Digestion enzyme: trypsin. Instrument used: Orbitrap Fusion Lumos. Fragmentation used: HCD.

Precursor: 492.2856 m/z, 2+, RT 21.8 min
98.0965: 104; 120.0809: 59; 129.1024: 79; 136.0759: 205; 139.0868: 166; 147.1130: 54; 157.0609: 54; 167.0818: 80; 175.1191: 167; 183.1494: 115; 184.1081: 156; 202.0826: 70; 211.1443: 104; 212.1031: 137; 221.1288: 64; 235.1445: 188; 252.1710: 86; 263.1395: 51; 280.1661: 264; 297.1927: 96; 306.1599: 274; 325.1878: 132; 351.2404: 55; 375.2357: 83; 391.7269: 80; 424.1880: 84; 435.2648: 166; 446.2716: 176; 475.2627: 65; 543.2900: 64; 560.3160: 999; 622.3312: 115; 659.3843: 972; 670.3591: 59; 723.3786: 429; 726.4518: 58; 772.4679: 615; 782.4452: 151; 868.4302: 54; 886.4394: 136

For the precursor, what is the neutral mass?
From (m/z − 1.00728) × 2 we get 982.557 Da.

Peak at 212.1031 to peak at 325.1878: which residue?
A gap of 113.0847 fits leucine or isoleucine (L/I), residue mass 113.0841.

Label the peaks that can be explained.
  175.1191 y1
  375.2357 y3
  446.2716 y4
  560.3160 y5
  659.3843 y6
  772.4679 y7
  435.2648 y8(2+)
  212.1031 b2
  325.1878 b3
  543.2900 y5-17
  184.1081 a2
  297.1927 a3
  183.1494 int. PL-28
  211.1443 int. PL

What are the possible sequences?
[Carbamidomethyl]-GPLVNASLR
Assignment confidence: high

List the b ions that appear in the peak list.
b2 and b3.

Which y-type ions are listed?
y1, y3, y4, y5, y6, y7 and y8.

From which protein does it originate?
Protein arginine N-methyltransferase 5 (PRMT5, O14744), residues 369 to 377.

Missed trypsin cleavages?
Zero.